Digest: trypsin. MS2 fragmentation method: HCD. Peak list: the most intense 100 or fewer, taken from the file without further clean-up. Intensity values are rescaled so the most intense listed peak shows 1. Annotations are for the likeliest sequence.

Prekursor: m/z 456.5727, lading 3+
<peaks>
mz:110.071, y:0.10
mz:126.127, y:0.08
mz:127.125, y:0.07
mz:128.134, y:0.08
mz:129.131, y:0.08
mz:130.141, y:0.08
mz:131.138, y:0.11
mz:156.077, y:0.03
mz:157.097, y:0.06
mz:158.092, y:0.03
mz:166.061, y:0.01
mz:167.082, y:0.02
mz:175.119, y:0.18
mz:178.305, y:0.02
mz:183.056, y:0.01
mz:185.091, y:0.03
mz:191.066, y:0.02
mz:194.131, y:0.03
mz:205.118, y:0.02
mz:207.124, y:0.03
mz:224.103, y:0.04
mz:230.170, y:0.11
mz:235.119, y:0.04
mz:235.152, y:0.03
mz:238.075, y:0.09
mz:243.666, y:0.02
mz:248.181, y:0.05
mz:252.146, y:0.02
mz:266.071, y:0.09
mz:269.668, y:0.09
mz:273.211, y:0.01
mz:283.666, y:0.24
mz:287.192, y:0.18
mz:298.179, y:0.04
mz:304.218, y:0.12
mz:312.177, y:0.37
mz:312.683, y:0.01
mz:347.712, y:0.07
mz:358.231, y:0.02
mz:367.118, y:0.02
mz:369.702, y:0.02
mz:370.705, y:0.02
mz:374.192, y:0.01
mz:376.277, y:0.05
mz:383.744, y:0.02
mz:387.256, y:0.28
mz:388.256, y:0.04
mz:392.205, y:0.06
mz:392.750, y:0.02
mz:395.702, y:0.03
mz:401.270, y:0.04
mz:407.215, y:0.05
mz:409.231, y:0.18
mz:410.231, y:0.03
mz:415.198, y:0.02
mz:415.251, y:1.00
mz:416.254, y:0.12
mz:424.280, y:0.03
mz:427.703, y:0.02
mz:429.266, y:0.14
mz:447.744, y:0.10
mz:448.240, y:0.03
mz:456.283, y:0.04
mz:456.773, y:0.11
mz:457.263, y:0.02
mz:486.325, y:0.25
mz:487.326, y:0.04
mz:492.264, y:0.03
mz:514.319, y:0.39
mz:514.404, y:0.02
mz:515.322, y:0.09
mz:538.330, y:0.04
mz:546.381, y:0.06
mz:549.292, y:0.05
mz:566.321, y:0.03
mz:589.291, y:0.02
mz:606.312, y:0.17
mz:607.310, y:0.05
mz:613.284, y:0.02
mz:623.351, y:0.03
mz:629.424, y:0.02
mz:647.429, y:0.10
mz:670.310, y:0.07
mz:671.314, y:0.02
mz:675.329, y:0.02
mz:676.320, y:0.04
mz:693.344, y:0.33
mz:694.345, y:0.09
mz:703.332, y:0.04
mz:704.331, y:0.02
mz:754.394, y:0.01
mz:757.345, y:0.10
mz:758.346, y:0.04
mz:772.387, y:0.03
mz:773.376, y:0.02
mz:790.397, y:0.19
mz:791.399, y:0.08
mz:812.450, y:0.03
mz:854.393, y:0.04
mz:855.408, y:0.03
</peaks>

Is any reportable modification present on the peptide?
Yes, it has a TMT 6/10/11-plex tag on the N-terminus and oxidation on M8.

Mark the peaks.
175.119: y(1) +R; 312.177: y(2) +H; 409.231: y(3) +P; 205.118: y(3)^2+; 613.284: y(5) +GM(+15.99); 670.310: y(6) +G; 757.345: y(7) +S; 854.393: y(8) +P; 427.703: y(8)^2+; 287.192: b(1) +(+229.16)-G; 415.251: b(2) +Q; 514.319: b(3) +V; 812.450: b(7); 158.092: y(1)-NH3; 392.205: y(3)-NH3; 549.292: y(5)-CH4SO; 606.312: y(6)-CH4SO; 693.344: y(7)-CH4SO; 790.397: y(8)-CH4SO; 395.702: y(8)-CH4SO^2+; 387.256: a(2); 486.325: a(3); 157.097: int(PS-CO); 167.082: int(PS-H2O); 185.091: int(PS); 207.124: int(PH-CO); 235.119: int(PH); 110.071: immonium H; 230.170: cleaved tag; 126.127: tag reporter; 127.125: tag reporter; 128.134: tag reporter; 129.131: tag reporter; 130.141: tag reporter; 131.138: tag reporter; 388.256: a(2) iso1; 410.231: y(3) iso1; 416.254: b(2) iso1; 487.326: a(3) iso1; 515.322: b(3) iso1; 607.310: y(6)-CH4SO iso1; 671.314: y(6) iso1; 694.345: y(7)-CH4SO iso1; 758.346: y(7) iso1; 791.399: y(8)-CH4SO iso1

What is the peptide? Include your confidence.
(+229.16)-GQVPSGGM(+15.99)PHR 0.99

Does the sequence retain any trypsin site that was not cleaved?
None present.

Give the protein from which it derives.
Protein dispatched homolog 2 (Disp2, Q8CIP5, Mus musculus), residues 526 to 536.